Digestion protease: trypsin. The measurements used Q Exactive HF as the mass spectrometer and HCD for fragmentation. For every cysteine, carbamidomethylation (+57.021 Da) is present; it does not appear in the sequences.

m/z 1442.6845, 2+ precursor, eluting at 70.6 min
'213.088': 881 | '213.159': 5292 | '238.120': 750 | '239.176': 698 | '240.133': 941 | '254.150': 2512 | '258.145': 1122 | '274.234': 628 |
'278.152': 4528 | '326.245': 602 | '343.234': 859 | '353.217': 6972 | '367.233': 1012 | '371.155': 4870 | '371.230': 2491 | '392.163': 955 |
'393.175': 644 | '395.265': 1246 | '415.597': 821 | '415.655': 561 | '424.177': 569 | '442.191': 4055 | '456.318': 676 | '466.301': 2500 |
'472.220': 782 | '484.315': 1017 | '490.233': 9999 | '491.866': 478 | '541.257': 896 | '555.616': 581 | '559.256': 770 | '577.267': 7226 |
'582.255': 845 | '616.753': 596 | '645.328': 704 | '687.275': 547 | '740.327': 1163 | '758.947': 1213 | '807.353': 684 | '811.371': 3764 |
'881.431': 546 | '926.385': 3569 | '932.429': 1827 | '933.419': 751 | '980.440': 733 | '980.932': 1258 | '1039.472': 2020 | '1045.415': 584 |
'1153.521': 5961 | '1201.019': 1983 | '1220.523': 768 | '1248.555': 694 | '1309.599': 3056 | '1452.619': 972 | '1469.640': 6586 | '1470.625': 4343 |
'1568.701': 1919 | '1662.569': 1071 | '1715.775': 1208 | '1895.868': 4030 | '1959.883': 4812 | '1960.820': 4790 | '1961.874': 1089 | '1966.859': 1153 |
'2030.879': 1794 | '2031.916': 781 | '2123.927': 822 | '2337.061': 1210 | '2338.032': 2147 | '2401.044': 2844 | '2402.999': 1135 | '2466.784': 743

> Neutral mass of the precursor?
Applying (m/z − 1.00728) × 2 yields 2883.354 Da.

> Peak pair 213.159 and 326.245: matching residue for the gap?
Observed difference: 113.086. Matching residue: leucine or isoleucine (L/I). Residue mass: 113.084.

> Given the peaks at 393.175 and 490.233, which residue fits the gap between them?
Peak-to-peak difference 97.058; matches proline (P), residue mass 97.053.

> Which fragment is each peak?
490.233 y(4) | 577.267 y(5) | 1469.640 y(13) | 1153.521 y(10) | 213.159 b(2) | 371.155 int(PSAD) | 1959.883 y(17) | 278.152 y(2) | 442.191 int(PSADA) | 1895.868 y(17)-CH4SO | 811.371 y(7) | 926.385 y(8) | 1309.599 y(12) | 2401.044 y(22) | 466.301 b(5)-H2O | 1039.472 y(9) | 1201.019 y(22)^2+ | 1568.701 y(14) | 2030.879 y(18) | 980.932 y(17)^2+ isotope | 395.265 b(4)-H2O | 2337.061 y(22)-CH4SO | 1715.775 y(15) | 740.327 y(6) | 484.315 b(5) | 1452.619 y(13)-NH3 | 392.163 int(PM[Oxidation]F) | 213.088 int(PD) | 472.220 y(4)-H2O | 559.256 y(5)-H2O | 980.440 y(17)^2+ | 456.318 a(5) | 393.175 y(3) | 326.245 b(3)

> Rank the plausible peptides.
VIISAPSADAPM[Oxidation]FVCGVNLDAYSPDMK (prob. 99%)

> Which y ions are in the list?
y2, y3, y4, y5, y6, y7, y8, y9, y10, y12, y13, y14, y15, y17, y18 and y22.

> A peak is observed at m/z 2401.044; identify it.
The signal at m/z 2401.044 is annotated y(22): the last 22 residues (PSADAPMFVCGVNLDAYSPDMK), charge 1+.

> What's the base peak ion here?
m/z: 490.233 | Ion: y(4) | Description: the last 4 residues (PDMK), charge 1+